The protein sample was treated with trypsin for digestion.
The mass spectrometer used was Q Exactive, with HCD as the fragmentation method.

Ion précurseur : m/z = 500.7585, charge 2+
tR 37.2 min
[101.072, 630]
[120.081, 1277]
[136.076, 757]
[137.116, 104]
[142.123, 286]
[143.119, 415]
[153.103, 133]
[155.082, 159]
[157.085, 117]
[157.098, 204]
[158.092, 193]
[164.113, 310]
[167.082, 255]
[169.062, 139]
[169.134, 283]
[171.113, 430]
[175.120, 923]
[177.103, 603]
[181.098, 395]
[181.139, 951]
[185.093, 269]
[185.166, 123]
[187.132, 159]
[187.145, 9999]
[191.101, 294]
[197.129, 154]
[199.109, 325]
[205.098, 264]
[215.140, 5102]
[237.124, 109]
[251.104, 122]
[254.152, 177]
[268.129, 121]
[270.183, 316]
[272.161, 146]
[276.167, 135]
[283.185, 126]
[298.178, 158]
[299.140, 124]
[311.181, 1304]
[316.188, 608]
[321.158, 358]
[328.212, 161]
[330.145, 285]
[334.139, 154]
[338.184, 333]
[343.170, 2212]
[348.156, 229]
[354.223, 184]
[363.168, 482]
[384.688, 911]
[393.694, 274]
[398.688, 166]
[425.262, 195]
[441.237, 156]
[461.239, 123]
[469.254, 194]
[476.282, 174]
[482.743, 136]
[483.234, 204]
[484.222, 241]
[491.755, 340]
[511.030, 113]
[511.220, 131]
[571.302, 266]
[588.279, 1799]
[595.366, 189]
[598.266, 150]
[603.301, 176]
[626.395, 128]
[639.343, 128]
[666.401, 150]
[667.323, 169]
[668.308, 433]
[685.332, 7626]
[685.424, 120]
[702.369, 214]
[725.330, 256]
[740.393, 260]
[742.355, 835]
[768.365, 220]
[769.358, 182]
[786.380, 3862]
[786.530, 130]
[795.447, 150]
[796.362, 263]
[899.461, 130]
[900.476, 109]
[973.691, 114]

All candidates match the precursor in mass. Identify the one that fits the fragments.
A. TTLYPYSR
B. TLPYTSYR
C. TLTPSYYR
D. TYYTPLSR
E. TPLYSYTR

The answer is C.

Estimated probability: 0.99
Assigned peaks: immonium Y at 136.08, internal PS-CO at 157.10, y1-NH3 at 158.09, internal PS-H2O at 167.08, internal TP-CO at 171.11, y1 at 175.12, internal TP-H2O at 181.10, internal PS at 185.09, a2 at 187.15, b2-H2O at 197.13, internal TP at 199.11, b2 at 215.14, internal SY at 251.10, b3-H2O at 298.18, b3 at 316.19, y2-NH3 at 321.16, internal PSY-H2O at 330.15, y2 at 338.18, y5 2+ at 343.17, internal PSY at 348.16, y6-H2O 2+ at 384.69, y6 2+ at 393.69, y3-H2O at 483.23, y3-NH3 at 484.22, precursor-H2O 2+ at 491.76, internal PSYY at 511.22, y4 at 588.28, y5-H2O at 667.32, y5-NH3 at 668.31, y5 at 685.33, y6-H2O at 768.37, y6-NH3 at 769.36, y6 at 786.38, y7 at 899.46